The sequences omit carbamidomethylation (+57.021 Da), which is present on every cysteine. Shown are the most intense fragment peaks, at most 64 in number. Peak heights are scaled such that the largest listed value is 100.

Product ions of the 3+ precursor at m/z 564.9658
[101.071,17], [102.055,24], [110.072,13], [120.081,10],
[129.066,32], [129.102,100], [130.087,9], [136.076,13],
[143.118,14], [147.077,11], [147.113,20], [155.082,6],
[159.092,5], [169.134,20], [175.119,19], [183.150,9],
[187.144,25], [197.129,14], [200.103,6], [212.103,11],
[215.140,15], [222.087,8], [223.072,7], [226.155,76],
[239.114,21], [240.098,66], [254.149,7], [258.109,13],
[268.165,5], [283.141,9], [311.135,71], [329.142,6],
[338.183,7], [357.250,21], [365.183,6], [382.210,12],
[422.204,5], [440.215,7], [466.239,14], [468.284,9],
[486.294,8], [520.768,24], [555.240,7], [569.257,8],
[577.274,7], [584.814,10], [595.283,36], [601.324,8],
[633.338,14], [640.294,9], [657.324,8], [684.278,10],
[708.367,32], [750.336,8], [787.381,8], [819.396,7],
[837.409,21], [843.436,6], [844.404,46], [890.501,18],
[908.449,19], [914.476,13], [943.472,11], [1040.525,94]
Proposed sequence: none found
Measured neutral mass: 1691.876 Da

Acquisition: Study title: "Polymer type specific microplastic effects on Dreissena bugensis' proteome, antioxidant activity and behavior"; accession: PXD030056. The analysed material came from Dreissena rostriformis bugensis. Sample conditions: material: digestive gland. Enzyme: trypsin. Mass spectrometer: Q Exactive HF-X.